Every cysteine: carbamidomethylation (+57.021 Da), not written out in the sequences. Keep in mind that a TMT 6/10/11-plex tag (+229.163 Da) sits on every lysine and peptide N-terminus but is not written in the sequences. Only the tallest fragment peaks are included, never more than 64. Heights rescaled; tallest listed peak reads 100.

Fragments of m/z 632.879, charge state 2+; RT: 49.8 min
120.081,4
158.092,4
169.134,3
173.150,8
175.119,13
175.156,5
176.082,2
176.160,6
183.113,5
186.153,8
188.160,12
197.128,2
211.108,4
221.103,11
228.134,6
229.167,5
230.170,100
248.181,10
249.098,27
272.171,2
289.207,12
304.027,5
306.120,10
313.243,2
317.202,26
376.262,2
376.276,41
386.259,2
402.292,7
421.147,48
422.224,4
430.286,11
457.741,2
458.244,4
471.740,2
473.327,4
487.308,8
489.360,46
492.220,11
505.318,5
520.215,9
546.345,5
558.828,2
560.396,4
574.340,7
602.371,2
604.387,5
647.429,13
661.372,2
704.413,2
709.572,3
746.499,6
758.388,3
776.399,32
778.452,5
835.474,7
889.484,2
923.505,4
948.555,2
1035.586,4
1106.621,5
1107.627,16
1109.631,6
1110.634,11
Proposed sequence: SLGSSDLK, firm, 99%
Modifications: only the fixed ones
Elemental formula: C49[13C]8H99N11[15N]2O18
Monoisotopic mass: 1263.7440 Da
Protein's organism: Mus musculus
Residues whose order the peaks leave open: none
Fragment annotation:
whole tag: 230.170
a1: 289.207
b1: 317.202
y1: 376.276
a2: 402.292
b2: 430.286
b3: 487.308
y2: 489.360
a4: 546.345
b4: 574.340
y3: 604.387
b5: 661.372
b6-H2O: 758.388
b6: 776.399
y5: 778.452
y6: 835.474
b7: 889.484
y7: 948.555

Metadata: The sample originates from Mus musculus. Recorded for this sample: material: liver. For digestion, trypsin was used. Source instrument: Q Exactive HF.